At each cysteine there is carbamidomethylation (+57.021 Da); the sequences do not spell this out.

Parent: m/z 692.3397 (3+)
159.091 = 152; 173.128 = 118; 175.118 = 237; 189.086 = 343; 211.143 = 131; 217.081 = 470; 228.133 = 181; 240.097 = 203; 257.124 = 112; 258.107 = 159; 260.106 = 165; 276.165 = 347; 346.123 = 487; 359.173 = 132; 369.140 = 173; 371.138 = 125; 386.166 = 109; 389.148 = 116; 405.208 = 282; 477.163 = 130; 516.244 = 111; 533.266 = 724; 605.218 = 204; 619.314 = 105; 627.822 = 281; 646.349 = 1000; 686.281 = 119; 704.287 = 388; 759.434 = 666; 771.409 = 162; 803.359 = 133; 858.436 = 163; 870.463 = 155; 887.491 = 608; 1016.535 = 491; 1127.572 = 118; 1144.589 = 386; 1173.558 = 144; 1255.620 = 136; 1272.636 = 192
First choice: SEEMQVVQQEQLLQETR
Conf.: confident
Lower-ranked matches: none
PTMs: none; Chemical formula: C85H143N25O33S; Calculated mass: 2074.0001 Da; Mass error: -1.4 ppm; Explained intensity: 89%; Backbone bonds with an ion: 15 of 16; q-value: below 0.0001; From protein: Plectin (PLEC, A0A8I3N0L9); Residues: 2552-2568; Observed mass: 2073.997 Da
Explained peaks:
* 175.118 = y1
* 189.086 = a2
* 217.081 = b2
* 228.133 = internal QV
* 240.097 = internal QE-18
* 257.124 = internal QQ
* 258.107 = internal QE
* 260.106 = internal MQ
* 276.165 = y2
* 346.123 = b3
* 359.173 = internal MQV
* 371.138 = internal EMQ-18
* 386.166 = internal QQE
* 389.148 = internal EMQ
* 405.208 = y3
* 477.163 = b4
* 516.244 = y4-17
* 533.266 = y4
* 605.218 = b5
* 627.822 = y10-18^2
* 646.349 = y5
* 686.281 = b6-18
* 704.287 = b6
* 759.434 = y6
* 803.359 = b7
* 870.463 = y7-17
* 887.491 = y7
* 1016.535 = y8
* 1127.572 = y9-17
* 1144.589 = y9
* 1255.620 = y10-17
* 1272.636 = y10

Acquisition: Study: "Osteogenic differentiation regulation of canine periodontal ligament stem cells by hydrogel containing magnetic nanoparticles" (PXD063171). Sample: Canis lupus lupus. The study tests whether an injectable silk fibroin hydrogel containing magnetic nanohydroxyapatite and/or osteogenic growth peptide promotes osteogenic differentiation of canine periodontal ligament stem cells. Proteomics of cells cultured with the different hydrogel formulations was used to identify the signalling pathways involved. Enzyme used for proteolysis: trypsin. Acquisition instrument: Q Exactive.